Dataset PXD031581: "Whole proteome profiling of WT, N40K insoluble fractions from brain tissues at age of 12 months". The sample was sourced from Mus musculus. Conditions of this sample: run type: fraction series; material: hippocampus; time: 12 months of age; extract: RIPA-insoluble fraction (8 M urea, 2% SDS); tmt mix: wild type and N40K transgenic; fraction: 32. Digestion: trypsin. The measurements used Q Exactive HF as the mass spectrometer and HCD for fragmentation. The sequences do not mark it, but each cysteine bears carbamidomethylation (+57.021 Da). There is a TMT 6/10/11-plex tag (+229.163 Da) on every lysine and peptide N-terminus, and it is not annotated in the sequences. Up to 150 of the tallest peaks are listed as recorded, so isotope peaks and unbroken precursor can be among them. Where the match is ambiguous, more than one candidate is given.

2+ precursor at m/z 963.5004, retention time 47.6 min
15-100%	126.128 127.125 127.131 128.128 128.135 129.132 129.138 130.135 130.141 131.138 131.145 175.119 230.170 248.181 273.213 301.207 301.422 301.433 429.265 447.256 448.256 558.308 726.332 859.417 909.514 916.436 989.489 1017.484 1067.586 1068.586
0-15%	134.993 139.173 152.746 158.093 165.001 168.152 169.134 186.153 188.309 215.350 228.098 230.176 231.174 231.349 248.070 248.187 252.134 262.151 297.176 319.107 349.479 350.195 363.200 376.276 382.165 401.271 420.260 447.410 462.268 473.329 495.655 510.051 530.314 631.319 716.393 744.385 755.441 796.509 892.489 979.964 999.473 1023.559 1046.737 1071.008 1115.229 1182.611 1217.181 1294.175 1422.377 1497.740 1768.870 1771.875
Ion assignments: 175.119 is y1, 262.151 is y2, 363.200 is y3, 462.268 is y4, 755.441 is y7, 909.514 is y9, 1067.586 is y11, 1182.611 is y12, 1497.740 is y14, 301.207 is b1, 429.265 is b2, 558.308 is b3, 744.385 is b4, 859.417 is b5, 916.436 is b6, 1017.484 is b7, 158.093 is y1-NH3, 892.489 is y9-NH3, 999.473 is b7-H2O, 273.213 is a1, 401.271 is a2, 530.314 is a3, 716.393 is a4, 989.489 is a7, 252.134 is int PGP, 448.256 is int PGPPV, 230.170 is tag ion, 126.128 is reporter ion, 127.125 is reporter ion, 127.131 is reporter ion, 128.128 is reporter ion, 128.135 is reporter ion, 129.132 is reporter ion, 129.138 is reporter ion, 130.135 is reporter ion, 130.141 is reporter ion, 131.138 is reporter ion, 131.145 is reporter ion, 231.174 is tag ion isotope, 1068.586 is y11 isotope
Assignment: AQEWDGTPGPPVVTSR - high, 99%
Modified residues: only the fixed ones
Calculated mass: 1924.9846 Da
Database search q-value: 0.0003
Source protein: Neuronal tyrosine-phosphorylated phosphoinositide-3-kinase adapter 2 (Nyap2, Q8BM65)
Residues: 606-621
Order not fixed by the main ion series: P8-G9, P10-V12